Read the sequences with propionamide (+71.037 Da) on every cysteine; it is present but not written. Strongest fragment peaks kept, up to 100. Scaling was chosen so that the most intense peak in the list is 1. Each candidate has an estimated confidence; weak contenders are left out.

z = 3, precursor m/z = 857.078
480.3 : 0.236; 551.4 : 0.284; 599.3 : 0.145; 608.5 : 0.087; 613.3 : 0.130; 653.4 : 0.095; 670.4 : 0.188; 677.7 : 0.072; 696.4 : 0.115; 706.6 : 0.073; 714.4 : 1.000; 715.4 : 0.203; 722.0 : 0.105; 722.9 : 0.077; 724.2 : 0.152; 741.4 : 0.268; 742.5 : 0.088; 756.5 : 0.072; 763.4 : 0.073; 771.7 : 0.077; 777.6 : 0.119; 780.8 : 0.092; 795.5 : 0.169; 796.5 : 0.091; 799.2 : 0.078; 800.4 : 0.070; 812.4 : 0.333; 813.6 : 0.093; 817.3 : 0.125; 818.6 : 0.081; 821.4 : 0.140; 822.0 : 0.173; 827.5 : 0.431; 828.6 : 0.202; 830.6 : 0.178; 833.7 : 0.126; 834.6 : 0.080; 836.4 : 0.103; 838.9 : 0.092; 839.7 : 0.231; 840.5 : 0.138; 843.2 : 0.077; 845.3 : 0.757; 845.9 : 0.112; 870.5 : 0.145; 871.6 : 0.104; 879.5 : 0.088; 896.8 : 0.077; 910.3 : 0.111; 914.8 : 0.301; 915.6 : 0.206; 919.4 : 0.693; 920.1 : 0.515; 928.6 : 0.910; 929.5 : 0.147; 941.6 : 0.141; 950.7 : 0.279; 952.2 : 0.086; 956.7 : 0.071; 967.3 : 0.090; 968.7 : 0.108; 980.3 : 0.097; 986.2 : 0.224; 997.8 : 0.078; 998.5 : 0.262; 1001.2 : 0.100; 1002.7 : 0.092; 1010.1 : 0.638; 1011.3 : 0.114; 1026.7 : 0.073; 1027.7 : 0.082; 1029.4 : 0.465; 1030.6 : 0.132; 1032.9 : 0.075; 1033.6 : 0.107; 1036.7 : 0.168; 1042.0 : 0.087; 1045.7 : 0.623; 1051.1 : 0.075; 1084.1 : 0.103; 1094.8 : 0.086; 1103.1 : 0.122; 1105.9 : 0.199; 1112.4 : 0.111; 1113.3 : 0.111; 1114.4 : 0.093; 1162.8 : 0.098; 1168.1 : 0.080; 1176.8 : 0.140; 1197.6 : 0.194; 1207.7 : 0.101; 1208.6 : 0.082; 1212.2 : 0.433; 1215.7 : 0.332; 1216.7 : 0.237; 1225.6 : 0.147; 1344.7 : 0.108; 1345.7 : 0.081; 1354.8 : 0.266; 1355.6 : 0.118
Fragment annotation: 480.3: y4+, 551.4: y5+, 714.4: y6+, 827.5: y7+, 1029.4: y9+, 1215.7: y10+, 1344.7: y11+, 879.5: y15++, 914.8: y16++, 950.7: y17++, 986.2: y18++, 599.3: b5+, 670.4: b6+, 741.4: b7+, 812.4: b8+, 998.5: b10+, 1225.6: b12+, 613.3: b12++, 1354.8: b13+, 677.7: b13++, 821.4: b15++, 1010.1: b18++, 1045.7: b19++, 1103.1: b20++, 1176.8: b21++, 1212.2: b22++, 696.4: y6-H2O+, 653.4: b6-NH3+, 1207.7: b12-H2O+, 919.4: b17-H2O++, 928.6: y8+ or b17++, 715.4: y6+ iso1, 742.5: b7+ iso1, 813.6: b8+ iso1, 828.6: y7+ iso1, 1030.6: y9+ iso1, 1208.6: b12-H2O+ iso1, 1216.7: y10+ iso1, 1345.7: y11+ iso1, 1355.6: b13+ iso1
Likeliest peptide: NNLQEAAAGENLEWTTLYADFAK (confidence 99%)
Matched intensity: 59%
Cleavages seen: 16 of 22
Measured neutral mass: 2568.212 Da

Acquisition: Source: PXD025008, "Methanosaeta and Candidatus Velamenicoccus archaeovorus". Conditions of this sample: run type: fraction series; organism: Methanosaeta and Candidatus Velamenicoccus archaeovorus (enrichment culture); material: cells; medium: methanogenic medium with limonene as carbon source; fraction: gel slice 01. The proteins were cleaved with trypsin. Instrument = LTQ Orbitrap Velos; fragmentation = CID. Fragments were measured at unit resolution, so match them within 0.5 m/z.